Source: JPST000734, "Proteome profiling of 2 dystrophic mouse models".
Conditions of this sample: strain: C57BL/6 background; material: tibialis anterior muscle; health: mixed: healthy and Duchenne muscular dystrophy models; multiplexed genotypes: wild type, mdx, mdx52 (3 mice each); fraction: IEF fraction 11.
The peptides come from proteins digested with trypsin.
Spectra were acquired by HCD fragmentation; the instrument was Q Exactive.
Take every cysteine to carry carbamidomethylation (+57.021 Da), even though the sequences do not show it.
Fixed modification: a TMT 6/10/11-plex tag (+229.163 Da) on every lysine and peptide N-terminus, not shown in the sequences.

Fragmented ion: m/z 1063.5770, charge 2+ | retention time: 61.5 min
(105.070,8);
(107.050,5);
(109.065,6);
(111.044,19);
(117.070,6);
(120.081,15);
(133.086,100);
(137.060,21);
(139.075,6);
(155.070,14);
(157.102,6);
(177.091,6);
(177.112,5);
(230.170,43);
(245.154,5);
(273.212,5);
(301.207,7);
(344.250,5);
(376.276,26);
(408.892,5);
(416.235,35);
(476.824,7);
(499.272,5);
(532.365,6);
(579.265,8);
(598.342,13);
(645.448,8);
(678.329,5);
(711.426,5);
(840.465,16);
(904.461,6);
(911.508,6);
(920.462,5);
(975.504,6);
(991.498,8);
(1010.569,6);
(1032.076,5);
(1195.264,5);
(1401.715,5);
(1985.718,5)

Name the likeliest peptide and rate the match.
ADM[+31.9898]VIEAVFEDLGVK, probable

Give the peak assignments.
{"120.081": "F immonium", "230.170": "cleaved tag", "273.212": "a1", "301.207": "b1", "376.276": "y1", "416.235": "b2", "532.365": "y3", "579.265": "b3", "645.448": "y4", "678.329": "b4", "920.462": "b6", "991.498": "b7"}

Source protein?
Trifunctional enzyme subunit alpha, mitochondrial (Hadha, Q8BMS1), residues 441 to 455.

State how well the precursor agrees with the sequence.
Using the theoretical m/z of 1063.5764, one obtains an error of +0.6 ppm.

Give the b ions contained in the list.
b1, b2, b3, b4, b6 and b7.